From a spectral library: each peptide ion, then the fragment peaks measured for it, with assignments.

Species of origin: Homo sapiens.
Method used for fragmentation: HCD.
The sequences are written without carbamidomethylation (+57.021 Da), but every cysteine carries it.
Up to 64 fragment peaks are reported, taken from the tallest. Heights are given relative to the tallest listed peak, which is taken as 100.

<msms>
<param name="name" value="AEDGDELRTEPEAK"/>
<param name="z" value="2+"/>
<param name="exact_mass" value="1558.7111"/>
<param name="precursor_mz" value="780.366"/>
<ions>
<p mz="110.071" intensity="7"/>
<p mz="120.081" intensity="8"/>
<p mz="129.102" intensity="81" assignment="y(1)-H2O"/>
<p mz="130.086" intensity="41" assignment="y(1)-NH3"/>
<p mz="147.113" intensity="67" assignment="y(1)"/>
<p mz="155.081" intensity="18"/>
<p mz="173.092" intensity="49" assignment="a(2)"/>
<p mz="175.119" intensity="25"/>
<p mz="199.107" intensity="6" assignment="internal EP-CO"/>
<p mz="200.139" intensity="17" assignment="y(2)-H2O"/>
<p mz="201.087" intensity="42" assignment="b(2)"/>
<p mz="201.123" intensity="8" assignment="y(2)-NH3"/>
<p mz="205.072" intensity="22"/>
<p mz="218.150" intensity="100" assignment="y(2)"/>
<p mz="227.102" intensity="15" assignment="internal EP"/>
<p mz="233.067" intensity="13"/>
<p mz="240.134" intensity="8"/>
<p mz="245.076" intensity="7" assignment="internal ED"/>
<p mz="246.156" intensity="62"/>
<p mz="292.104" intensity="8"/>
<p mz="298.139" intensity="17" assignment="internal PEA"/>
<p mz="302.086" intensity="9"/>
<p mz="316.113" intensity="9" assignment="b(3)"/>
<p mz="319.114" intensity="9"/>
<p mz="320.099" intensity="21"/>
<p mz="329.181" intensity="9" assignment="y(3)-H2O"/>
<p mz="337.125" intensity="13"/>
<p mz="341.218" intensity="55"/>
<p mz="361.182" intensity="7"/>
<p mz="408.223" intensity="7"/>
<p mz="420.163" intensity="8"/>
<p mz="430.147" intensity="13"/>
<p mz="444.244" intensity="51" assignment="y(4)"/>
<p mz="448.156" intensity="17"/>
<p mz="508.249" intensity="8"/>
<p mz="549.203" intensity="7"/>
<p mz="577.200" intensity="10"/>
<p mz="637.295" intensity="9"/>
<p mz="762.335" intensity="7"/>
<p mz="766.335" intensity="15"/>
<p mz="801.369" intensity="7"/>
<p mz="830.438" intensity="10" assignment="y(7)"/>
<p mz="855.417" intensity="8"/>
<p mz="881.359" intensity="15"/>
<p mz="886.387" intensity="8" assignment="b(8)"/>
<p mz="887.466" intensity="22"/>
<p mz="916.396" intensity="9"/>
<p mz="943.521" intensity="9" assignment="y(8)"/>
<p mz="982.407" intensity="23"/>
<p mz="1015.526" intensity="17"/>
<p mz="1027.453" intensity="8"/>
<p mz="1072.562" intensity="9" assignment="y(9)"/>
<p mz="1088.485" intensity="17" assignment="a(10)"/>
<p mz="1111.452" intensity="12"/>
<p mz="1116.479" intensity="45" assignment="b(10)"/>
<p mz="1142.487" intensity="8"/>
<p mz="1187.582" intensity="8" assignment="y(10)"/>
<p mz="1244.610" intensity="11" assignment="y(11)"/>
<p mz="1314.575" intensity="18" assignment="a(12)"/>
<p mz="1342.573" intensity="55" assignment="b(12)"/>
<p mz="1359.637" intensity="23" assignment="y(12)"/>
<p mz="1385.604" intensity="7"/>
<p mz="1413.609" intensity="12" assignment="b(13)"/>
<p mz="1414.594" intensity="6"/>
</ions>
</msms>
Match probability: 0.99

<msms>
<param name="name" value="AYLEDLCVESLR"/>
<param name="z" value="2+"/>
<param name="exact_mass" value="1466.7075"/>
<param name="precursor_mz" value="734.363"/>
<ions>
<p mz="110.071" intensity="2"/>
<p mz="129.102" intensity="5"/>
<p mz="133.043" intensity="3" assignment="Imm-C(cam)"/>
<p mz="136.076" intensity="56" assignment="Imm-Y"/>
<p mz="143.118" intensity="4"/>
<p mz="147.113" intensity="2"/>
<p mz="158.092" intensity="3" assignment="y(1)-NH3"/>
<p mz="173.128" intensity="2" assignment="internal SL-CO"/>
<p mz="175.119" intensity="18" assignment="y(1)"/>
<p mz="201.087" intensity="1"/>
<p mz="201.123" intensity="4" assignment="internal SL"/>
<p mz="207.113" intensity="100" assignment="a(2)"/>
<p mz="213.087" intensity="1"/>
<p mz="215.139" intensity="15" assignment="internal LE-CO"/>
<p mz="216.098" intensity="3"/>
<p mz="229.118" intensity="2" assignment="internal DL"/>
<p mz="232.111" intensity="1" assignment="internal CV-CO"/>
<p mz="235.107" intensity="68" assignment="b(2)"/>
<p mz="243.134" intensity="15" assignment="internal LE"/>
<p mz="244.165" intensity="2"/>
<p mz="245.077" intensity="4" assignment="internal ED"/>
<p mz="249.159" intensity="11" assignment="internal YL-CO"/>
<p mz="260.106" intensity="3" assignment="internal CV"/>
<p mz="271.177" intensity="2" assignment="y(2)-NH3"/>
<p mz="274.122" intensity="2" assignment="internal LC"/>
<p mz="275.175" intensity="2"/>
<p mz="277.154" intensity="6" assignment="internal YL"/>
<p mz="288.203" intensity="5" assignment="y(2)"/>
<p mz="298.139" intensity="1"/>
<p mz="300.155" intensity="1"/>
<p mz="303.170" intensity="4"/>
<p mz="312.155" intensity="1"/>
<p mz="340.149" intensity="3" assignment="internal LED-H2O"/>
<p mz="348.191" intensity="12" assignment="b(3)"/>
<p mz="358.160" intensity="21" assignment="internal LED"/>
<p mz="358.207" intensity="2" assignment="y(3)-NH3"/>
<p mz="375.234" intensity="19" assignment="y(3)"/>
<p mz="389.148" intensity="6" assignment="internal DLC"/>
<p mz="397.207" intensity="2"/>
<p mz="406.197" intensity="2" assignment="internal YLE"/>
<p mz="411.187" intensity="1"/>
<p mz="443.247" intensity="2"/>
<p mz="449.238" intensity="2" assignment="a(4)"/>
<p mz="471.244" intensity="1" assignment="internal LEDL"/>
<p mz="477.233" intensity="2" assignment="b(4)"/>
<p mz="486.266" intensity="1" assignment="y(4)-H2O"/>
<p mz="487.249" intensity="1" assignment="y(4)-NH3"/>
<p mz="488.218" intensity="1" assignment="internal DLCV"/>
<p mz="504.277" intensity="19" assignment="y(4)"/>
<p mz="518.191" intensity="3" assignment="internal EDLC"/>
<p mz="521.223" intensity="2" assignment="internal YLED"/>
<p mz="574.250" intensity="2" assignment="b(5)-H2O"/>
<p mz="592.260" intensity="2" assignment="b(5)"/>
<p mz="603.345" intensity="17" assignment="y(5)"/>
<p mz="617.259" intensity="2"/>
<p mz="763.376" intensity="45" assignment="y(6)"/>
<p mz="853.430" intensity="3"/>
<p mz="876.460" intensity="40" assignment="y(7)"/>
<p mz="973.476" intensity="2" assignment="y(8)-H2O"/>
<p mz="974.465" intensity="2" assignment="y(8)-NH3"/>
<p mz="991.486" intensity="60" assignment="y(8)"/>
<p mz="1102.518" intensity="9" assignment="y(9)-H2O"/>
<p mz="1120.529" intensity="64" assignment="y(9)"/>
<p mz="1233.613" intensity="37" assignment="y(10)"/>
</ions>
</msms>
Match probability: 0.99